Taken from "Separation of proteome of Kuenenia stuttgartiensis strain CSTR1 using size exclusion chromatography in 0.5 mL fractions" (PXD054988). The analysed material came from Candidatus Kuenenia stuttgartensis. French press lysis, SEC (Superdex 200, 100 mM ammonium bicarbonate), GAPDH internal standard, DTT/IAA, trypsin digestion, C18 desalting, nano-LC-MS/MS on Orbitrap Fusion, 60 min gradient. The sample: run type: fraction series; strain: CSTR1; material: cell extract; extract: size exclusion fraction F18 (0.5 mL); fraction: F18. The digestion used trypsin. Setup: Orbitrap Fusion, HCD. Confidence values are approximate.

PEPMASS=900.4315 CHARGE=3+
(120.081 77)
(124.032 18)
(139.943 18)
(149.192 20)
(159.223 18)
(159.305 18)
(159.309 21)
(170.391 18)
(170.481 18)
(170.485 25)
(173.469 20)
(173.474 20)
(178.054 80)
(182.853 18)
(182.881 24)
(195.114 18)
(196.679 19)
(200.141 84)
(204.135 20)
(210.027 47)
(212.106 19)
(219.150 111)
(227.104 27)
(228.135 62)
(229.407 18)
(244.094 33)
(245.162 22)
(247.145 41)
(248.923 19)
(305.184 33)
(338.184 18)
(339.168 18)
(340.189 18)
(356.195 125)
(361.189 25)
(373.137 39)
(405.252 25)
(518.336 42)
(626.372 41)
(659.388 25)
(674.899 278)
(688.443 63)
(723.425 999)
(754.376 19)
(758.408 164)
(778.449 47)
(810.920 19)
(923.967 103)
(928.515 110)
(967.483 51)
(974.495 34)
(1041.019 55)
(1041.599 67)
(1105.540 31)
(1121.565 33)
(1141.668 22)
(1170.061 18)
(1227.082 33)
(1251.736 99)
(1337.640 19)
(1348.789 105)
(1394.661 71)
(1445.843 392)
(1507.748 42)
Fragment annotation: 659.388 -> y6, 974.495 -> y9 +GEE, 1121.565 -> y10 +F, 1337.640 -> y12 +SE, 1394.661 -> y13 +G, 1507.748 -> y14 +L, 754.376 -> y14++, 810.920 -> y15++ +I, 923.967 -> y17++ +PE, 967.483 -> y18++ +S, 1041.019 -> y19++ +F, 1105.540 -> y20++ +E, 1170.061 -> y21++ +E, 1227.082 -> y22++ +N, 247.145 -> b2 +FV, 361.189 -> b3 +N, 200.141 -> y3-NH3++, 219.150 -> a2, 244.094 -> internal GEG, 340.189 -> internal PEI, 373.137 -> internal NEE, 120.081 -> immonium F
Potential peptides:
  FVNEEFSPEILGSEFGEEGEGLRK (prob. 99%)
Molecular formula: C120H179N29O42; Calculated mass: 2698.2762 Da; Matched intensity: 23%; Backbone bonds with an ion: 13 of 23; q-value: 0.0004; Species: Kuenenia stuttgartiensis; Precursor neutral mass: 2698.273 Da; Stretches of unproven order: F1-V2, P8-E9, S13-E14, G16-E18, G19-K24
Further peaks fit a co-eluting peptide: NLQPPPIIGIPENITGK, charge 2, m/z 901.01; its peaks: 204.135 -> y2, 228.135 -> b2, 305.184 -> y3, 356.195 -> b3, 758.408 -> y7, 928.515 -> y9, 1041.599 -> y10, 1251.736 -> y12, 1348.789 -> y13, 1445.843 -> y14